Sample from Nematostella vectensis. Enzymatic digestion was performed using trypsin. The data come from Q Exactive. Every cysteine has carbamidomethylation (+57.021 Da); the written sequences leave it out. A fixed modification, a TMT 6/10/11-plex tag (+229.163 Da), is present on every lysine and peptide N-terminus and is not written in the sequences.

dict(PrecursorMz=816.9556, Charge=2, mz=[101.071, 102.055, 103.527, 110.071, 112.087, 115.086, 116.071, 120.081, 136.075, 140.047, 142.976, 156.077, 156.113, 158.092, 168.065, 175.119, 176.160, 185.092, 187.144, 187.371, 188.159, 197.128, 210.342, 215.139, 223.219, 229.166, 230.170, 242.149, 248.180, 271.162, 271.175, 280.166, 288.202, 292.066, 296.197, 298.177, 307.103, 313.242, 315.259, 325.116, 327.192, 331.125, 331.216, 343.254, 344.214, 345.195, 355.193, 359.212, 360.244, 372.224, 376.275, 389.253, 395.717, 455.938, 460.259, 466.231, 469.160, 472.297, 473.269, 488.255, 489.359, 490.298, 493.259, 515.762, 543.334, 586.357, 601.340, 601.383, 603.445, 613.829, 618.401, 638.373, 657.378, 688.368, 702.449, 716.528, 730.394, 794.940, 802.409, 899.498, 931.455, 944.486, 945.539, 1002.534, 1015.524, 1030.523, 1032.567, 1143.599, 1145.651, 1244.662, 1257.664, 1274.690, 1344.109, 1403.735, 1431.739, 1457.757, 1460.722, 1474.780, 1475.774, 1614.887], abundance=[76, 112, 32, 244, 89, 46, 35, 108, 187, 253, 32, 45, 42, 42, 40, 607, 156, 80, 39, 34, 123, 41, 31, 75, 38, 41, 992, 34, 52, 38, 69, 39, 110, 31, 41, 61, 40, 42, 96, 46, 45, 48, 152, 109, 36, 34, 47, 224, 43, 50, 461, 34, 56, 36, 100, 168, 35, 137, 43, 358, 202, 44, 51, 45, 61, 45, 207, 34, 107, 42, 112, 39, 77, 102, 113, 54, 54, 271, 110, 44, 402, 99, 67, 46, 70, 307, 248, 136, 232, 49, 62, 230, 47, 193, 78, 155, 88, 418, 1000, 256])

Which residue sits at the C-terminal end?
It is arginine (R).

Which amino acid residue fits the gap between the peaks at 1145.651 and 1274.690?
gap=129.039; residue=glutamate (E); residue mass=129.043

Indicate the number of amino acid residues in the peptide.
Residues: 12.

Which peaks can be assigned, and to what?
imm(E) (102.055); imm(R-NH3) (112.087); y1-NH3 (158.092); y1 (175.119); tag ion (230.170); y2-NH3 (271.175); y2 (288.202); int SNE (331.125); a1 (331.216); b1 (359.212); y3-NH3 (372.224); y3 (389.253); a2 (460.259); y8++ (473.269); b2 (488.255); y4 (490.298); y5-NH3 (586.357); b3 (601.340); b4 (688.368); y6 (702.449); b5 (802.409); b6 (931.455); y8 (945.539); a7 (1002.534); b7 (1030.523); y9 (1032.567); b8 (1143.599); y10 (1145.651); b9 (1244.662); y11-NH3 (1257.664); y11 (1274.690)

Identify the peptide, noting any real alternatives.
1. EEISNEVLTTLR (prob. 99%)